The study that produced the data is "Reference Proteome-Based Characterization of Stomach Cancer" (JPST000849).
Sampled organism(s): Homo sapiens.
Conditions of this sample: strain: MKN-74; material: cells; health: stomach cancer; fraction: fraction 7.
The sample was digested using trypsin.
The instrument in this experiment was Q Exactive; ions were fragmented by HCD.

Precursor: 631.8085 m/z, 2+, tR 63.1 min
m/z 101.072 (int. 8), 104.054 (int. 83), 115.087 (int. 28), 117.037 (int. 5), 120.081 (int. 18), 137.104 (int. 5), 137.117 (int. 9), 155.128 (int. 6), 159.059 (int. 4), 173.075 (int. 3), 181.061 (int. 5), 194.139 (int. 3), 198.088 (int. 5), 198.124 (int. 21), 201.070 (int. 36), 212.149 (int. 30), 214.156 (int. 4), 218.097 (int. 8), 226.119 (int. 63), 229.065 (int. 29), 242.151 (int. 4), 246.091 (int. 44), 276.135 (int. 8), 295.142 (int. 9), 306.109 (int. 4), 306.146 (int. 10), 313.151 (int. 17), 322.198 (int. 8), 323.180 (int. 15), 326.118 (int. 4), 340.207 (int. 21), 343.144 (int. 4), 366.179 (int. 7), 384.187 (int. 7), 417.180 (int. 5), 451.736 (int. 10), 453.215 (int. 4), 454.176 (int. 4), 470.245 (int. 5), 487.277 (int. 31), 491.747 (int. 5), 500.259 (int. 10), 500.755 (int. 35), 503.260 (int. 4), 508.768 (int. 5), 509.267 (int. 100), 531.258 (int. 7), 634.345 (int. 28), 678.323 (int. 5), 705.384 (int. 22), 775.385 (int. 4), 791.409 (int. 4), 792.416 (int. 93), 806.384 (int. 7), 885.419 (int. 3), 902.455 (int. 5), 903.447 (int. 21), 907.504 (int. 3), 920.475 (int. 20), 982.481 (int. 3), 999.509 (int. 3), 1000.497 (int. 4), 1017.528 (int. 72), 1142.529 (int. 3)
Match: MNPQSAFFQGK(+8)
Chance of being right: 99%
Runners-up: none in contention
Modifications: a heavy SILAC label on K11; Molecular formula: C50[13C]6H83N13[15N]2O16S; Backbone bonds with an ion: 9 of 10; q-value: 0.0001; Source protein: Sterol carrier protein 2 (SCP2, P22307); Protein positions: 512-522; Precursor neutral mass: 1261.602 Da
Fragment annotation: imm. Q at 101.072, imm. M at 104.054, imm. F at 120.081, y1-H2O at 137.117, y1 at 155.128, y2-H2O at 194.139, int. PQ-CO at 198.124, y2 at 212.149, a2 at 218.097, int. PQ at 226.119, b2-NH3 at 229.065, b2 at 246.091, int. FQ at 276.135, int. PQS-H2O at 295.142, int. SAF at 306.146, int. PQS at 313.151, y3-H2O at 322.198, y3-NH3 at 323.180, b3-NH3 at 326.118, y3 at 340.207, b3 at 343.144, int. PQSA at 384.187, y8-H2O++ at 451.736, int. SAFF at 453.215, b4-NH3 at 454.176, y4-NH3 at 470.245, y4 at 487.277, y9-H2O++ at 500.259, y9-NH3++ at 500.755, y9++ at 509.267, int. PQSAF at 531.258, y5 at 634.345, int. PQSAFF at 678.323, y6 at 705.384, y7-NH3 at 775.385, y7 at 792.416, y8-NH3 at 903.447, y8 at 920.475, y9-H2O at 999.509, y9-NH3 at 1000.497, y9 at 1017.528